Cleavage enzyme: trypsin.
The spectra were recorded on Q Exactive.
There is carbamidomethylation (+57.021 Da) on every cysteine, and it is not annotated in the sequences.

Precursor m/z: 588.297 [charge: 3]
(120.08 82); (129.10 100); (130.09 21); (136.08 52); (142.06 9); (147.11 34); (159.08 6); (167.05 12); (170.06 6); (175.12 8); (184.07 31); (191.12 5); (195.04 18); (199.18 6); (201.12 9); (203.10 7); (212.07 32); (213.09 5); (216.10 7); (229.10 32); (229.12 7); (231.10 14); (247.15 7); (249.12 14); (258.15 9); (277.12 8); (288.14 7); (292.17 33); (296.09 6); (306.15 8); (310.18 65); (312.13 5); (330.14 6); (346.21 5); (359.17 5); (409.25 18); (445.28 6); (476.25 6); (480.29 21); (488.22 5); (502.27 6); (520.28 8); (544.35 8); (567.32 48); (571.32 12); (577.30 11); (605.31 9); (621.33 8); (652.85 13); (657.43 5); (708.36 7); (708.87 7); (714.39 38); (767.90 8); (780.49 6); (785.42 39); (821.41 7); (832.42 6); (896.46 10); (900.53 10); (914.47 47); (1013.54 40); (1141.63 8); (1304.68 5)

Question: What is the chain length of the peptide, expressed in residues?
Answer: 15 residues long.

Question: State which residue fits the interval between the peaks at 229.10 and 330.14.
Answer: The gap amounts to 101.04; the matching residue is threonine (T) at residue mass 101.05.

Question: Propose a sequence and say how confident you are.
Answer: NNTEYKVEAFSAVYK
P(correct): 99%

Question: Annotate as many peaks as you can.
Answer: 120.08 [immonium F] | 129.10 [y1-H2O] | 130.09 [y1-NH3] | 136.08 [immonium Y] | 147.11 [y1] | 159.08 [int(SA)] | 201.12 [int(VE-CO)] | 203.10 [int(TE-CO)] | 212.07 [b2-NH3] | 213.09 [int(TE-H2O)] | 216.10 [int(NT)] | 229.10 [b2] | 229.12 [int(VE)] | 231.10 [int(TE)] | 258.15 [int(SAV)] | 288.14 [int(AFS-H2O)] | 292.17 [y2-H2O] | 306.15 [int(AFS)] | 310.18 [y2] | 312.13 [b3-H2O] | 330.14 [b3] | 409.25 [y3] | 480.29 [y4] | 520.28 [int(EYKV)] | 567.32 [y5] | 571.32 [y10^2+] | 652.85 [y11^2+] | 708.36 [y12-H2O^2+] | 708.87 [y12-H2O^2+ iso1] | 714.39 [y6] | 767.90 [y13^2+] | 785.42 [y7] | 896.46 [y8-H2O] | 914.47 [y8] | 1013.54 [y9] | 1141.63 [y10]

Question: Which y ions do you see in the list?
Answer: y1, y2, y3, y4, y5, y6, y7, y8, y9, y10, y11 and y13.